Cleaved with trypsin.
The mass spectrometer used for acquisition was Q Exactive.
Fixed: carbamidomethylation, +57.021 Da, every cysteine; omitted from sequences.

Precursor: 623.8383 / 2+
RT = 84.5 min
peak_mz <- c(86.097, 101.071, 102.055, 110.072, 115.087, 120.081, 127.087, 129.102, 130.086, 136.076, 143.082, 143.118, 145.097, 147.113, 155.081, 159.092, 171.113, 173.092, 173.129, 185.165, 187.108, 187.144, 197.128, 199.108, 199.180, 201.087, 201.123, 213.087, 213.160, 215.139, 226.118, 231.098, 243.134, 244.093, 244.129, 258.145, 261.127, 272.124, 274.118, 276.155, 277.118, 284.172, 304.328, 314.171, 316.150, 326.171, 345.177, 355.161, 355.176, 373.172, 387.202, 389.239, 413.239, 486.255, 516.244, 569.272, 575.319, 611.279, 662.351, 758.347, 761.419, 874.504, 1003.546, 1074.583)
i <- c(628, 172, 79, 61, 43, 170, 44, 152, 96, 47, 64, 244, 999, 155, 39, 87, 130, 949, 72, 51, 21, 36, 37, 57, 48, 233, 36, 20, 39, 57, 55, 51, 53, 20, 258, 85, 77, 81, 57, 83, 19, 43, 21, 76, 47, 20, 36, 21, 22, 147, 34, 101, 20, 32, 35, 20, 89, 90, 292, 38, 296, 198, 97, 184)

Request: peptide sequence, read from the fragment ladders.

The precursor has m/z 623.8383 and charge 2+, which gives a neutral mass of 1245.662 Da.

y ions read from the C-terminal end; the starting point is water plus a proton (19.018):
y1 147.113: +128.095 = K
y2 276.155: +129.042 = E
y3 389.239: +113.084 = L/I
y4 575.319: +186.080 = W
y5 662.351: +87.032 = S
y6 761.419: +99.068 = V
y7 874.504: +113.085 = L/I
y8 1003.546: +129.042 = E
y9 1074.583: +71.037 = A
Spacing between the final y ion and MH+: 172.09 = a gap that fits A + T (order open)

b ladder as read from the N-terminus, with a proton (1.007) as the base:
b2 173.092: +172.085 = a gap that fits A + T (order open)
b3 244.129: +71.037 = A
b4 373.172: +129.043 = E
b5 486.255: +113.083 = L/I

What the steps support is [172.085]AELVSWLEK; they leave the rest open. Read L as L or I.

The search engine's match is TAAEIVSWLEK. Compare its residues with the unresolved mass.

TA accounts for the 172.085 gap (calc. 172.085).
The whole peptide comes to 1245.661 Da, against 1245.662 measured.

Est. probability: 99%
Assigned peaks:
147.113: y_1
276.155: y_2
389.239: y_3
575.319: y_4
662.351: y_5
761.419: y_6
874.504: y_7
1003.546: y_8
1074.583: y_9
173.092: b_2
244.129: b_3
373.172: b_4
486.255: b_5
129.102: y_1-H2O
130.086: y_1-NH3
258.145: y_2-H2O
155.081: b_2-H2O
226.118: b_3-H2O
355.161: b_4-H2O
145.097: a_2
345.177: a_4
115.087: int. AA-CO
143.082: int. AA
185.165: int. IV-CO
187.108: int. VS
201.087: int. AE
213.160: int. IV
215.139: int. EI-CO
243.134: int. EI
272.124: int. AAE
274.118: int. SW
314.171: int. AEI
387.202: int. SWL
413.239: int. AEIV
516.244: int. SWLE
86.097: Imm-L/I
102.055: Imm-E
159.092: Imm-W